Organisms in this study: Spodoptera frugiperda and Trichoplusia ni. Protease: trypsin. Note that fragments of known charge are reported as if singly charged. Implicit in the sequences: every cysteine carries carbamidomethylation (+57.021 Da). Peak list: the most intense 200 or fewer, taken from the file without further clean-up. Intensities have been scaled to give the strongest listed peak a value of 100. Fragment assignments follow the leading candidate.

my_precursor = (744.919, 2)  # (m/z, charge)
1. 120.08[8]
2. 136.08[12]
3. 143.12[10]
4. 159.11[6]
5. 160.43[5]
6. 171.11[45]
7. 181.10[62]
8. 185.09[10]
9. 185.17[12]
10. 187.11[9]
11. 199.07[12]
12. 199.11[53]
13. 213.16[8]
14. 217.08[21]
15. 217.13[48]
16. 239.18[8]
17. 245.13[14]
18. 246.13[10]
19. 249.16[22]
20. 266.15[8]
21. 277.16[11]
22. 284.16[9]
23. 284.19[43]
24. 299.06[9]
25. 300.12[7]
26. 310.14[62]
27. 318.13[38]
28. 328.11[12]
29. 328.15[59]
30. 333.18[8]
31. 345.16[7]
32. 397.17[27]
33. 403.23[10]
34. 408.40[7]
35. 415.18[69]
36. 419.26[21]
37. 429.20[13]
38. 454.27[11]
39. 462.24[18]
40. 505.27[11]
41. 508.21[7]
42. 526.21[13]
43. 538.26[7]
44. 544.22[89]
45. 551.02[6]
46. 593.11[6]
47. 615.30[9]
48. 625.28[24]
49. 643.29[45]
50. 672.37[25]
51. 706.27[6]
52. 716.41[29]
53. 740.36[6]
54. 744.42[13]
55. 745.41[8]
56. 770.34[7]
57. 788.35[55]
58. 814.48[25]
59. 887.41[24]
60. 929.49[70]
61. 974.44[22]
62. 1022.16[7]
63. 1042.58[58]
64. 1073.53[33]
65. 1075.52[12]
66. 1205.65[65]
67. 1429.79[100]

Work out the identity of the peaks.
y_3 333.18 | y_5 505.27 | y_8 814.48 | y_9 929.49 | y_10 1042.58 | y_11 1205.65 | y_13++ 716.41 | b_2 171.11 | b_3 284.19 | a_2 143.12 | internal-PITAA 454.27 | Y immonium 136.08

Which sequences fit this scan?
GLIYLDVPITAADK
Confidence: 99%